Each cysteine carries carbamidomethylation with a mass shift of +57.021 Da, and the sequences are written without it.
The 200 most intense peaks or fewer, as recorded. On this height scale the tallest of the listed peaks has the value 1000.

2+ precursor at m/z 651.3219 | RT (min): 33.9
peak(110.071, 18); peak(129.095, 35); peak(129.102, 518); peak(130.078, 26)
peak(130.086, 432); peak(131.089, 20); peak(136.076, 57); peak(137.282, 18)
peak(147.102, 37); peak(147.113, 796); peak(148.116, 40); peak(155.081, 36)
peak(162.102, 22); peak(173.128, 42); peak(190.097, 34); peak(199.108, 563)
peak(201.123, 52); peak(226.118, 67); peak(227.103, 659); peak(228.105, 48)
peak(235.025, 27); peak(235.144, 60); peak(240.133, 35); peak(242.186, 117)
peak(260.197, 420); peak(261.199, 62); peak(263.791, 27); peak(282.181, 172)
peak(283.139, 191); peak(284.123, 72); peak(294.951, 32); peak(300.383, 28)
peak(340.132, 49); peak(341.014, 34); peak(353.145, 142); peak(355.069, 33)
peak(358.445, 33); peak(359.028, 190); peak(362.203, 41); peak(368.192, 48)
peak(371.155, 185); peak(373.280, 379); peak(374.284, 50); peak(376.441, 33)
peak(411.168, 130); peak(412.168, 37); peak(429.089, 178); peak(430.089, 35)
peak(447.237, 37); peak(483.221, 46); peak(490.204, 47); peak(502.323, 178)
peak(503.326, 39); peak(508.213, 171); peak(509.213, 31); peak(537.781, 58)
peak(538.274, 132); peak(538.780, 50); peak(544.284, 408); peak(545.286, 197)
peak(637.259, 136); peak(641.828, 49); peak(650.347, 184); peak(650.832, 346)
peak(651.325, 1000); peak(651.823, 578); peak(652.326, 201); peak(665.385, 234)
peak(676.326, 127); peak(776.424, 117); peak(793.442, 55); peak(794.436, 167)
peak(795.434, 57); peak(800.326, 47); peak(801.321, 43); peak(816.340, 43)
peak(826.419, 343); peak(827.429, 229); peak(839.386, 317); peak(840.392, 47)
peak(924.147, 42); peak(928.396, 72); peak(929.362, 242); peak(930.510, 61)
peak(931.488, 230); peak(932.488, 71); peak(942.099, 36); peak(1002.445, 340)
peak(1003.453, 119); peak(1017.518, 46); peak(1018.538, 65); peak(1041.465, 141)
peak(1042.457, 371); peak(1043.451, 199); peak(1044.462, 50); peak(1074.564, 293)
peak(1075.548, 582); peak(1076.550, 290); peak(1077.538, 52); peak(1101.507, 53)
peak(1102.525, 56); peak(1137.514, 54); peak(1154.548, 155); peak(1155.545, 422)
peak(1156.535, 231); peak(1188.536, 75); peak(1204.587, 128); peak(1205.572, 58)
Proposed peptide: PEGSHQ[Deamidated]YELLK
Match confidence: 99%
Modified residues: deamidation on Q6; Calculated mass: 1300.6299 Da; Cleavages seen: 10 of 10; Order taken from the database: none
Assigned peaks: 651.325 [precursor++], 147.113 [y(1)], 227.103 [b(2)], 1075.548 [y(9)], 651.823 [precursor++ iso1], 199.108 [a(2)], 129.102 [y(1)-H2O], 130.086 [y(1)-NH3], 1155.545 [b(10)], 260.197 [y(2)], 373.280 [y(3)], 1042.457 [b(9)], 1076.550 [y(9) iso1], 929.362 [b(8)], 665.385 [y(5)], 931.488 [y(7)], 652.326 [precursor++ iso2], 371.155 [b(4)], 502.323 [y(4)], 508.213 [b(5)], 794.436 [y(6)], 353.145 [b(4)-H2O], 637.259 [b(6)], 538.274 [y(9)++], 1204.587 [y(10)], 776.424 [y(6)-H2O], 242.186 [y(2)-H2O], 284.123 [b(3)], 932.488 [y(7) iso1], 261.199 [y(2) iso1], 795.434 [y(6) iso1], 136.076 [Imm-Y], 1137.514 [b(10)-H2O], 374.284 [y(3) iso1], 538.780 [y(9)++ iso1], 228.105 [b(2) iso1], 490.204 [b(5)-H2O], 800.326 [b(7)], 148.116 [y(1) iso1], 503.326 [y(4) iso1], 509.213 [b(5) iso1], 131.089 [y(1)-NH3 iso1], 110.071 [Imm-H]

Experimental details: Derived from Homo sapiens. Fragmented using HCD.